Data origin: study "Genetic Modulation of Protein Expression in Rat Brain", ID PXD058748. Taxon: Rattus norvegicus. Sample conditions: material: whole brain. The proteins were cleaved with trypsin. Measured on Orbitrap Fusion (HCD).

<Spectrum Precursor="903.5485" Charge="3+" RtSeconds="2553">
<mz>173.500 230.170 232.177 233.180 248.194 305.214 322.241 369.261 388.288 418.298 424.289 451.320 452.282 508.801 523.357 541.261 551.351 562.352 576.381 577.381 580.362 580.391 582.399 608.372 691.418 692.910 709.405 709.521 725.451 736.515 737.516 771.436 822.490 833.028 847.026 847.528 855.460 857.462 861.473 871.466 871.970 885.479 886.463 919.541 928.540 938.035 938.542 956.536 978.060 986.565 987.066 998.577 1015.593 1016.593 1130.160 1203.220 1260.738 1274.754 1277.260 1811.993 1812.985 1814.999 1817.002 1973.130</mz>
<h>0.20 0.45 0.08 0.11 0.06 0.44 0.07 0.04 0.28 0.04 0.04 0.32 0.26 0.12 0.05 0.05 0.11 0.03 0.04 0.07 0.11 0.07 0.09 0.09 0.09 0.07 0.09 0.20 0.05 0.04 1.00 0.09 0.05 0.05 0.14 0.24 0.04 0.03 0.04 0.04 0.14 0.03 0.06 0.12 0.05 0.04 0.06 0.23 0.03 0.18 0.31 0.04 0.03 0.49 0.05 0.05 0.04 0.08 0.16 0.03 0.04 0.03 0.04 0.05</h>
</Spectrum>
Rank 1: [+304.2071]-K[+304.2071]PPAEEK[+304.2071]PPLEEK[+304.2071]
ID confidence: 99%
Mods: a TMTpro tag on the N-terminus, a TMTpro tag on K1, a TMTpro tag on K7 and a TMTpro tag on K13
Elemental formula: C99[13C]28H210N20[15N]8O34
Monoisotopic mass: 2707.6266 Da
Precursor mass error: -1.1 ppm
Intensity explained: 55%
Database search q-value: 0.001
From protein: Protein piccolo (Pclo, Q9JKS6)
Protein positions: 1176-1188
Precursor neutral mass: 2707.624 Da
Order not fixed by the main ion series: P3-E6
Marked peaks:
305.214	intact tag
369.261	b1++
451.320	y1
508.801	y6++
562.352	y2-H2O
580.362	y2
709.405	y3
709.521	a1
737.516	b1
822.490	y4
847.026	b7++
847.528	b7++ 13C
919.541	y5
938.035	y11++
938.542	y11++ 13C
956.536	int. PPAEEK[+304.2071]
978.060	y12-NH3++
986.565	y12++
987.066	y12++ 13C
998.577	y6-H2O
1016.593	y6
1260.738	b6